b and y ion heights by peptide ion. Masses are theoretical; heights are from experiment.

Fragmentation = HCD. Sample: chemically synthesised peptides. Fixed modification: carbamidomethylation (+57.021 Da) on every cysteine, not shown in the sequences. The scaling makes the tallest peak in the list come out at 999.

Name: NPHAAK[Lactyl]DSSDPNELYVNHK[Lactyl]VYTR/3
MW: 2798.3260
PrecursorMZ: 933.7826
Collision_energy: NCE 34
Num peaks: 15
175.119 999 y1
212.103 260 b2
276.167 143 y2
349.162 112 b3
438.240 110 y6^2
439.230 158 y3
538.298 219 y4
682.870 140 y10^2
738.414 250 y5
852.939 524 y13^2
875.473 264 y6
989.516 507 y7
1088.585 470 y8
1095.470 133 b10
1251.648 574 y9

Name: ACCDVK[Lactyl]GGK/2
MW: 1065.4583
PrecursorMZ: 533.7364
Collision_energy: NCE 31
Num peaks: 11
147.113 202 y1
204.134 66 y2
232.075 2 b2
261.156 364 y3
280.674 7 y5^2
338.187 999 y6^2
461.272 234 y4
507.133 8 b4
560.340 119 y5
606.201 4 b5
675.367 224 y6

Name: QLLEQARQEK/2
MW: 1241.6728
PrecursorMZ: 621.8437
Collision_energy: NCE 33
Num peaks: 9
147.113 129 y1
242.150 43 b2
484.270 55 b8^2
484.277 55 b4
560.315 795 y4
612.335 38 b5
631.352 884 y5
683.372 56 b6
759.411 999 y6

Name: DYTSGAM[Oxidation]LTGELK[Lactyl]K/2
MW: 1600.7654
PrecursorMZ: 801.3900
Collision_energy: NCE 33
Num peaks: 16
147.113 557 y1
279.098 777 b2
347.229 707 y2
380.145 219 b3
460.313 333 y3
504.276 68 y8^2
589.356 169 y4
595.236 80 b6
646.377 792 y5
747.425 999 y6
860.509 678 y7
1007.544 315 y8
1078.581 181 y9
1135.603 371 y10
1222.635 393 y11
1323.682 165 y12

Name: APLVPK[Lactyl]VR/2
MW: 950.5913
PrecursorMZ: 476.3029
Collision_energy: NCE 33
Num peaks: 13
169.097 212 b2
175.119 97 y1
274.187 14 y2
282.181 198 b3
286.182 54 y4^2
335.716 10 y5^2
381.250 46 b4
440.784 35 y7^2
474.303 14 y3
571.356 999 y4
670.425 259 y5
783.509 284 y6
880.561 35 y7

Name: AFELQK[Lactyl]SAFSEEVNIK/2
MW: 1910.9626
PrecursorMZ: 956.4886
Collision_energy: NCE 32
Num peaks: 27
147.113 213 y1
219.113 999 b2
260.197 112 y2
348.155 876 b3
374.240 394 y3
461.239 292 b4
473.308 210 y4
589.298 140 b5
591.295 2 b10^2
602.351 187 y5
662.343 35 y11^2
726.372 28 y12^2
731.393 84 y6
782.914 14 y13^2
789.414 107 b6
818.425 250 y7
876.446 18 b7
947.483 65 b8
965.494 345 y8
1036.531 241 y9
1094.552 23 b9
1123.563 678 y10
1323.679 306 y11
1439.669 12 b12
1451.738 76 y12
1564.822 35 y13
1693.864 3 y14

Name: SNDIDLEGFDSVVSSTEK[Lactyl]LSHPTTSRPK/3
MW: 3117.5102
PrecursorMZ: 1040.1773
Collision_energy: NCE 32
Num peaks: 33
147.113 205 y1
202.082 114 b2
244.166 23 y2
317.109 999 b3
400.267 21 y3
430.193 384 b4
545.220 286 b5
588.346 90 y5
658.304 91 b6
689.394 28 y6
777.418 36 y13^2
786.447 263 y7
787.347 166 b7
820.934 31 y14^2
864.450 210 y15^2
913.984 200 y16^2
998.455 69 b18^2
1007.034 151 y18^2
1010.538 125 y9
1064.548 504 y19^2
1098.513 151 b20^2
1123.622 8 y10
1138.082 244 y20^2
1166.593 953 y21^2
1167.043 20 b21^2
1193.496 18 b11
1231.114 457 y22^2
1287.656 155 y23^2
1292.564 43 b12
1345.169 622 y24^2
1391.633 27 b13
1401.711 84 y25^2
1478.665 44 b14

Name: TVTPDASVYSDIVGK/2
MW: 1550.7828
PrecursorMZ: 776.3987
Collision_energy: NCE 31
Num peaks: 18
147.113 180 y1
201.123 999 b2
204.134 171 y2
302.171 187 b3
303.203 43 y3
416.287 55 y4
618.346 368 y6
625.817 164 y12^2
676.341 239 y13^2
781.409 243 y7
880.477 253 y8
967.509 66 y9
1038.547 48 y10
1136.511 30 b11
1153.573 101 y11
1249.595 19 b12
1250.626 348 y12
1351.674 130 y13

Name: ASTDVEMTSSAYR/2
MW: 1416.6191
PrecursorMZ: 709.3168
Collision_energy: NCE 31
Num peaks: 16
159.076 201 b2
175.119 999 y1
260.124 47 b3
338.182 107 y2
375.151 231 b4
472.711 50 y8^2
474.219 51 b5
496.251 85 y4
583.283 268 y5
684.331 354 y6
734.303 95 b7
815.372 435 y7
944.414 782 y8
1043.483 197 y9
1158.510 78 y10
1259.557 74 y11

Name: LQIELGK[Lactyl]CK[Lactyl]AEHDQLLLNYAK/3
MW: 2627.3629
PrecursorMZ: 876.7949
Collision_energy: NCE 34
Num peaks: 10
147.113 431 y1
218.150 204 y2
242.150 999 b2
355.234 136 b3
381.213 78 y3
484.277 130 b4
495.256 175 y4
608.340 253 y5
721.424 142 y6
1214.653 88 y10

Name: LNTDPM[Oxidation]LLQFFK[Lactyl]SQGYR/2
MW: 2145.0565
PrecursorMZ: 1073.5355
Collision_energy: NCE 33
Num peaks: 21
175.119 400 y1
228.134 374 b2
329.182 110 b3
338.182 64 y2
395.204 172 y3
444.209 56 b4
523.262 130 y4
610.294 482 y5
688.297 63 b6
801.381 54 b7
810.410 404 y6
851.935 209 y13^2
914.465 47 b8
957.479 546 y7
1042.524 271 b9
1104.547 784 y8
1232.606 999 y9
1345.690 716 y10
1458.774 390 y11
1605.809 38 y12
1702.862 98 y13

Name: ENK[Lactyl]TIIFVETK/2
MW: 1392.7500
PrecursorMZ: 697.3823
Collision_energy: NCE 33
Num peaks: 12
147.113 367 y1
244.093 117 b2
248.160 637 y2
377.203 374 y3
444.209 299 b3
476.271 463 y4
623.340 899 y5
736.424 999 y6
849.508 686 y7
950.556 846 y8
1017.562 55 b8
1150.672 168 y9

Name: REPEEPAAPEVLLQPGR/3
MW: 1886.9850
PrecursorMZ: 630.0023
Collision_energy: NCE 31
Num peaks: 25
165.100 9 y3^2
175.119 145 y1
232.140 999 y2
321.148 3 b5^2
329.193 78 y3
369.674 23 b6^2
405.193 98 b7^2
440.712 8 b8^2
457.252 58 y4
489.238 16 b9^2
504.795 76 y9^2
553.759 6 b10^2
570.336 48 y5
575.833 4 y11^2
641.289 49 b5
683.420 56 y6
780.407 6 b14^2
782.488 4 y7
809.379 43 b7
857.444 15 b16^2
880.416 96 b8
911.531 12 y8
1008.584 41 y9
1106.511 17 b10
1205.580 15 b11